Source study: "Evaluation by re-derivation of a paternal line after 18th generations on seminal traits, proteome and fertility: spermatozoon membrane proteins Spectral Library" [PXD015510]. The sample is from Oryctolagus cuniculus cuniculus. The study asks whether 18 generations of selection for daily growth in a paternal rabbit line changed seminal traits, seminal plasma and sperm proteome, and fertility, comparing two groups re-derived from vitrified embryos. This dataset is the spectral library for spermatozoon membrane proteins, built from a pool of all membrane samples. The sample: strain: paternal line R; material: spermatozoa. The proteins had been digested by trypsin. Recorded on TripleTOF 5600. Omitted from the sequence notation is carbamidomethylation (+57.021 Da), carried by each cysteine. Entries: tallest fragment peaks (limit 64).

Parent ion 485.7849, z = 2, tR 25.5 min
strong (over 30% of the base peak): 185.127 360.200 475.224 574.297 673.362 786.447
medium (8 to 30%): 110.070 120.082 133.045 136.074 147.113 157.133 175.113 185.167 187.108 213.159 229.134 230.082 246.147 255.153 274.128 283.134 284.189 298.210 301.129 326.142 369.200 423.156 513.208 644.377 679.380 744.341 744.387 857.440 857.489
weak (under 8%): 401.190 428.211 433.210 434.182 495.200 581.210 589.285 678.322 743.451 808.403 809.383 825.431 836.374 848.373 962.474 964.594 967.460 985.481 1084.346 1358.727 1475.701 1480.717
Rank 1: LALVVDNAR
Reliability: 0.99
Calculated mass: 969.5607 Da; Bond coverage: 6 of 8; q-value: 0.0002; Protein match: ADAM metallopeptidase domain 20 (LOC100358067, G1TZR0); Position in protein: 210-218; Taxon: Oryctolagus cuniculus; Measured neutral mass: 969.555 Da; Residues whose order the peaks leave open: N7-R9
Fragment ions: 360.20 (y3), 475.22 (y4), 574.30 (y5), 673.36 (y6), 786.45 (y7), 857.49 (y8), 185.13 (b2), 298.21 (b3), 229.13 (y2-NH3), 157.13 (a2), 213.16 (int LV), 428.21 (int VVDN)